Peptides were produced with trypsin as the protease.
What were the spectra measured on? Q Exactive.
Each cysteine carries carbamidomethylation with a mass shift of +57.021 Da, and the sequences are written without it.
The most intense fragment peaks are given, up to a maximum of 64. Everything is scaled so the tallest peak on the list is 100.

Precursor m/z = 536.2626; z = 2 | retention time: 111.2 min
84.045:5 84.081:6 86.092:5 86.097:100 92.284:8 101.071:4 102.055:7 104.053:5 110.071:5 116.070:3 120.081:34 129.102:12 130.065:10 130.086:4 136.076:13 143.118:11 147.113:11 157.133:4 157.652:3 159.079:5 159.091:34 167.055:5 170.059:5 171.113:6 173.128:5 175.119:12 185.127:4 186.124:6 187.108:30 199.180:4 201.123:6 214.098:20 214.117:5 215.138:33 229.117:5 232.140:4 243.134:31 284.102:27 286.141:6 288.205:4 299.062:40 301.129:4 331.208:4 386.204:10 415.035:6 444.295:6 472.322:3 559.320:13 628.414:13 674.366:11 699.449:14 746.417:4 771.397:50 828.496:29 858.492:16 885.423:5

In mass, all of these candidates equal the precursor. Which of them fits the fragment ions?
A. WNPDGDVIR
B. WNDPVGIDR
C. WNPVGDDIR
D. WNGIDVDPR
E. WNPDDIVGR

E
Matches (b and y ions) = 6 for A, 5 for B, 5 for C, 4 for D and 8 for E.

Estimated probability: 0.99
Peak identities:
86.097	Imm-L/I
771.397	y7
159.091	Imm-W
284.102	b2-NH3
559.320	y5
175.119	y1
386.204	y7 2+
444.295	y4
232.140	y2
331.208	y3
301.129	b2